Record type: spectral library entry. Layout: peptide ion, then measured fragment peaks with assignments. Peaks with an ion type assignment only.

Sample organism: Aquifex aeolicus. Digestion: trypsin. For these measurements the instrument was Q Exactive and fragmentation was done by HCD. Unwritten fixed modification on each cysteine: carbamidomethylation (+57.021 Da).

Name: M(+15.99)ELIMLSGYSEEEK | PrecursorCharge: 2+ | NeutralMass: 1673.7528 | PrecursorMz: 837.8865
m/z | rel_int | Annotation
:--- | :--- | :---
277.086 | 56.2 | b2
326.172 | 18.6 | b3-CH4SO
390.169 | 100.0 | b3
503.253 | 19.5 | b4
621.281 | 13.9 | y5
841.354 | 23.5 | y7
928.385 | 54.2 | y8
1041.471 | 49.1 | y9
1172.513 | 87.3 | y10
1285.602 | 41.8 | y11
1398.702 | 17.8 | y12
END
Chance of being right: 99%